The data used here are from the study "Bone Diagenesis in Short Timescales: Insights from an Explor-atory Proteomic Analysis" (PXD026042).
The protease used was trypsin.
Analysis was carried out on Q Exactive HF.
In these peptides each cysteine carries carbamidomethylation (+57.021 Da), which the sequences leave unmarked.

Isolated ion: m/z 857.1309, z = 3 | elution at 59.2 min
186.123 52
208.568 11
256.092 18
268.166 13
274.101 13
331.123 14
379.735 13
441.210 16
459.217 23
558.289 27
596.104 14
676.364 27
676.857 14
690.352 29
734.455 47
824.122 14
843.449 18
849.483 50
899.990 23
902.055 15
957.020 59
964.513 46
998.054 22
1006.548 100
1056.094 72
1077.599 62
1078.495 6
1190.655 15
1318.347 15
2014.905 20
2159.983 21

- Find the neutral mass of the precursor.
  2568.371 Da, obtained as 3 × (m/z − 1.00728).

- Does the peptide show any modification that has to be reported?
  No modifications to list.

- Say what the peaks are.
  1006.548 y17++; 1056.094 y18++; 1077.599 y9+; 957.020 y16++; 186.123 internal GK; 849.483 y7+; 734.455 y6+; 964.513 y8+; 690.352 b13++; 558.289 b6+; 899.990 y15++; 459.217 b5+; 998.054 y17-NH3++; 843.449 y14++; 256.092 b3-H2O+; 441.210 b5-H2O+; 1190.655 y10+; 331.123 b4+; 274.101 b3+

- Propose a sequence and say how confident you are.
  TGDGKVVNISRDHIIDDVISFIR [99%]